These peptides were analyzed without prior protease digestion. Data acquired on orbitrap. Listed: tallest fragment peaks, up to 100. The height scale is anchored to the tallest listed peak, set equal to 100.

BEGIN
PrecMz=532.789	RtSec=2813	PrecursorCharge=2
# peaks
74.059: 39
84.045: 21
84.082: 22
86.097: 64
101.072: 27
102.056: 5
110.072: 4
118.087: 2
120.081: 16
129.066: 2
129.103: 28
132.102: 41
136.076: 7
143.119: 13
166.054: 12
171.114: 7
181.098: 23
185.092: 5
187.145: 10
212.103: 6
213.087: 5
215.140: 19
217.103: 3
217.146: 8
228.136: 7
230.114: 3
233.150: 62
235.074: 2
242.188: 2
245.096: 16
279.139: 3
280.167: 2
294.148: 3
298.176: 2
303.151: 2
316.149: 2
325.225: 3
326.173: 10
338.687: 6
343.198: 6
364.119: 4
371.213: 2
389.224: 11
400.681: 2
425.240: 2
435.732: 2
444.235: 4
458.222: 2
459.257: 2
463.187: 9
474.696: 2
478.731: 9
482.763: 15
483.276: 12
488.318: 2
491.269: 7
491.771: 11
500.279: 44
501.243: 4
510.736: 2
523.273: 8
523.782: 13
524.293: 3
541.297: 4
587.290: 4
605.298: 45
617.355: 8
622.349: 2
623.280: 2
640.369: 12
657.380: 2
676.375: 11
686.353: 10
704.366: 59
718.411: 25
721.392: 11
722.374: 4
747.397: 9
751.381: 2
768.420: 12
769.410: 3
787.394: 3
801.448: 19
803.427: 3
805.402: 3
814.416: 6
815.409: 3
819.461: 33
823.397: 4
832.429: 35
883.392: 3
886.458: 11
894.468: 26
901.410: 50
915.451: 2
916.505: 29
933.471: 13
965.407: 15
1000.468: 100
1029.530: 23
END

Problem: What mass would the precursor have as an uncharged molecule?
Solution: The m/z less the proton mass (1.00728), all multiplied by 2, is 1063.563 Da.

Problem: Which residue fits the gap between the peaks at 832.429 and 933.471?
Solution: With a residue mass of 101.048, threonine (T) matches the gap of 101.042.

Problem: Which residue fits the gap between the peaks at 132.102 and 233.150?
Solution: Observed 101.048, residue mass 101.048, matched to threonine (T).

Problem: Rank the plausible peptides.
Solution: {"KLM(+15.99)SEVQTL": "99%"}

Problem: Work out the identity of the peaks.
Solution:
| m/z | ion |
|---|---|
| 86.10 | immonium L/I |
| 233.15 | y_2 |
| 704.37 | b_6 |
| 605.30 | b_5 |
| 132.10 | y_1 |
| 74.06 | immonium T |
| 832.43 | b_7 |
| 101.07 | immonium Q |
| 84.08 | immonium K-NH3 |
| 84.05 | immonium E-H2O |
| 215.14 | y_2-H2O |
| 933.47 | b_8 |
| 523.78 | precursor-H2O++ |
| 640.37 | b_6-CH4SO |
| 389.22 | b_3 |
| 676.38 | a_6 |
| 686.35 | b_6-H2O |
| 463.19 | internal-M(+15.99)SEV |
| 343.20 | y_3-H2O |
| 814.42 | b_7-H2O |
| 102.06 | immonium E |
| 364.12 | internal-M(+15.99)SE |
| 823.40 | y_7 |
| 587.29 | b_5-H2O |
| 541.30 | b_5-CH4SO |
| 815.41 | b_7-NH3 |
| 294.15 | b_5-H2O++ |
| 325.23 | b_3-CH4SO |
| 230.11 | b_4-NH3++ |
| 915.45 | b_8-H2O |
| 242.19 | b_2 |
| 303.15 | b_5++ |
| 371.21 | b_3-H2O |
| 316.15 | internal-SEV |